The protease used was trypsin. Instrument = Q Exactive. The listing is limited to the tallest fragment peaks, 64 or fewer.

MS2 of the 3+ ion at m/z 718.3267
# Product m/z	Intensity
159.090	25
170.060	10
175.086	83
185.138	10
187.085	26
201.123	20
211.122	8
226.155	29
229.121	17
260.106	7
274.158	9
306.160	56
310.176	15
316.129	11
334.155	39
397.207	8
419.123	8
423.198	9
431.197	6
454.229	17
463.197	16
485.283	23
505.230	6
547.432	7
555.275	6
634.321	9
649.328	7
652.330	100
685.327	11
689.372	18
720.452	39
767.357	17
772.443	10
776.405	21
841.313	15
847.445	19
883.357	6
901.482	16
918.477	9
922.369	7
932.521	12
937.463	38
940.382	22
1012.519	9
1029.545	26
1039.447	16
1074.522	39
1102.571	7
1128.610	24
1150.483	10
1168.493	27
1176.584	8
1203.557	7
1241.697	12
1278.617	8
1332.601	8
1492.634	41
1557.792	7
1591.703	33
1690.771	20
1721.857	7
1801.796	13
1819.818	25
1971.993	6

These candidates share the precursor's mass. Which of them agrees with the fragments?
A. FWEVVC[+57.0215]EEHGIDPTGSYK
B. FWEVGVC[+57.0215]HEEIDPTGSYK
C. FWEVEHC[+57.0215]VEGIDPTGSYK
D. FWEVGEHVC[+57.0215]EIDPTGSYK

Answer: A

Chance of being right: 0.99
Fragment assignments:
mz,ion
652.330,y6
306.160,a2
1492.634,y13
334.155,b2
1074.522,y10
937.463,y9
1591.703,y14
1819.818,y16
159.090,W immonium
1690.771,y15
767.357,y7
454.229,y4
463.197,b3
310.176,y2
1801.796,y16-H2O
316.129,int. WE
634.321,y6-H2O
423.198,int. HGID
397.207,y3
1332.601,y12
419.123,int. C[+57.0215]EE
260.106,int. VC[+57.0215]
1203.557,y11
555.275,y5